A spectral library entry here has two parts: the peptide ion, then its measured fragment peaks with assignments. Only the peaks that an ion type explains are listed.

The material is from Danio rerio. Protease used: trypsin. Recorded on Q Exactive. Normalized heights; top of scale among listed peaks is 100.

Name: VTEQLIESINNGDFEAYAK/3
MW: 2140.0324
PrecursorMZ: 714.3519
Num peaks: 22
173.1283 100 a2
201.1231 93 b2
214.1550 46 internal QL-CO
215.1390 55 internal IE-CO
218.1500 59 y2
242.1495 58 internal QL
243.1326 45 internal IE
258.1084 41 internal EQ
312.1546 54 b3-H2O
371.1927 52 internal EQL
381.2128 58 y3
452.2494 82 y4
458.2210 38 b4
472.2365 48 internal TEQL
571.3073 76 b5
581.2910 48 y5
684.3951 52 b6
728.3590 86 y6
843.3884 47 y7
1014.4509 59 y9
1111.4718 48 y10-NH3
1128.4954 70 y10
Confidence in the match: secure, 99%

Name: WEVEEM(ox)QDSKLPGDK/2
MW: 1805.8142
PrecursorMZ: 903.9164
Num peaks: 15
129.1019 33 y1-H2O
147.1126 16 y1
159.0917 14 imm(W)
270.1089 12 internal PGD
288.1330 11 a2
316.1274 45 b2
416.2117 100 y4
529.3073 9 y5
714.3569 10 y13-CH4SO 2+
744.4289 13 y7
746.3549 11 y13 2+
1134.5436 10 y10
1263.5881 9 y11
1391.6255 9 b11
1392.6362 10 y12
Confidence in the match: secure, 99%

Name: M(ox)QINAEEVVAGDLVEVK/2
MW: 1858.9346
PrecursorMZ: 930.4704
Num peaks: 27
129.1021 26 y1-H2O
130.0862 10 y1-NH3
147.1123 22 y1
185.1642 20 internal LV-CO
212.1024 25 b2-CH4SO
213.1593 20 internal LV
246.1805 21 y2
259.0728 28 b2-NH3
276.1005 100 b2
325.1856 24 b3-CH4SO
357.2141 19 y3-H2O
361.1895 10 a3
375.2212 19 y3
389.1837 80 b3
474.2920 15 y4
503.2263 15 b4
574.2634 24 b5
587.3752 32 y5
759.4222 35 y7
830.4601 50 y8
1028.5979 28 y10
1157.6362 34 y11
1286.6816 28 y12
1357.7203 25 y13
1454.7407 12 y14-NH3
1471.7589 42 y14
1584.8447 22 y15
Confidence in the match: probable, 90%